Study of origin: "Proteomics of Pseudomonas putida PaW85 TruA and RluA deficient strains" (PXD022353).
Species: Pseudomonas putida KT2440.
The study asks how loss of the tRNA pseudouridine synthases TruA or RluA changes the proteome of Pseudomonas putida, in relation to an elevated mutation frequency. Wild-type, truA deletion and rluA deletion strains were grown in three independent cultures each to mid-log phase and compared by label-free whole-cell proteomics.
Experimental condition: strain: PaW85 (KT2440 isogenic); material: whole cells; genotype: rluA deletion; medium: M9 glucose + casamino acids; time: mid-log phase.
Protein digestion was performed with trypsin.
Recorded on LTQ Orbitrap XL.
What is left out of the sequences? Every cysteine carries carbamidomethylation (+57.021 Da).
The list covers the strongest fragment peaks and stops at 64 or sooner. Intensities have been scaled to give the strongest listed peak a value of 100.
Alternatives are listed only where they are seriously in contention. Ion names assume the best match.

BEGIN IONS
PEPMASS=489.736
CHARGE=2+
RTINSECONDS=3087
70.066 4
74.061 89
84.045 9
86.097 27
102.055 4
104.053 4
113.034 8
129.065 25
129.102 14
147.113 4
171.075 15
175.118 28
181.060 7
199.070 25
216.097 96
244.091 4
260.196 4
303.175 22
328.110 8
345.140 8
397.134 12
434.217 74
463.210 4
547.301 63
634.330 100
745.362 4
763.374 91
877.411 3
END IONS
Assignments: 74.061 [a(1)] | 84.045 [immonium E-H2O] | 86.097 [immonium L/I] | 102.055 [immonium E] | 104.053 [immonium M] | 175.118 [y(1)] | 199.070 [b(2)-NH3] | 216.097 [b(2)] | 244.091 [int NE] | 303.175 [y(2)] | 328.110 [b(3)-NH3] | 345.140 [b(3)] | 434.217 [y(3)] | 547.301 [y(4)] | 634.330 [y(5)] | 745.362 [y(6)-H2O] | 763.374 [y(6)] | 877.411 [y(7)]
What it could be: {"TNESLMQR": 0.99}
PTMs: none; Elemental formula: C38H67N13O15S; Calculated mass: 977.4600 Da; Explained intensity: 87%; Organism: Pseudomonas putida; Precursor neutral mass: 977.457 Da; Residues whose order the peaks leave open: none